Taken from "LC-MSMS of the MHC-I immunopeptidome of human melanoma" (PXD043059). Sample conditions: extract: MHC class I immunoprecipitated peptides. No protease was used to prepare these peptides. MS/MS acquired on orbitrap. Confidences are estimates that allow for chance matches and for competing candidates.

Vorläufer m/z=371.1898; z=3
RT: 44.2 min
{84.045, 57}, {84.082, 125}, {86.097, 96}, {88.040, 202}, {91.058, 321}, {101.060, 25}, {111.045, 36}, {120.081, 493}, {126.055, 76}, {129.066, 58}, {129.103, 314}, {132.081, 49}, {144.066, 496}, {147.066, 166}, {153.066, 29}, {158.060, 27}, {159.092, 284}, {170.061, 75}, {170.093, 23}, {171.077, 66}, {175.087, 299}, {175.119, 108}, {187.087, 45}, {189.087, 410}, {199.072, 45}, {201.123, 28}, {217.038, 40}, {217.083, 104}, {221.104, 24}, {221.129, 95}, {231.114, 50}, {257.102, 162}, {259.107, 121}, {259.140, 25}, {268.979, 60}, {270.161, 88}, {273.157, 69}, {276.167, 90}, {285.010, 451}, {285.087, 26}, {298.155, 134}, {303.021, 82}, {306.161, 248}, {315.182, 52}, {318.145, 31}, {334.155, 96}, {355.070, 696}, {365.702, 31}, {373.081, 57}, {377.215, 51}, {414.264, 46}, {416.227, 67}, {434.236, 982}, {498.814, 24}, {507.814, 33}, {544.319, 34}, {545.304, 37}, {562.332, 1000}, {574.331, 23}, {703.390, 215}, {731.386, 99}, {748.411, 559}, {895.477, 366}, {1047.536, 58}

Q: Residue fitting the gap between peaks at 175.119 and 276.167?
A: The gap is 101.048, which matches threonine (T), residue mass 101.048.

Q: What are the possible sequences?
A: DTFWKGTTR
Match probability: 99%

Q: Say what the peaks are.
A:
mz,ion
84.08,Imm-K-NH3
88.04,a1+
120.08,Imm-F
159.09,Imm-W
175.12,y1+
189.09,a2+
199.07,b2-H2O+
217.08,b2+
259.14,y2-NH3+
273.16,y5-NH3++
276.17,y2+
306.16,int. FW-CO
315.18,int. WK
334.16,int. FW
365.70,y6-H2O++
377.22,y3+
416.23,y4-H2O+
434.24,y4+
544.32,y5-H2O+
545.30,y5-NH3+
562.33,y5+
731.39,y6-NH3+
748.41,y6+
895.48,y7+

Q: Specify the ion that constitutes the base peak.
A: m/z 562.332: y5+, the last 5 residues (KGTTR), charge 1+.

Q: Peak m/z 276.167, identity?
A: The signal at m/z 276.167 corresponds to y2+, namely the last 2 residues (TR), charge 1+.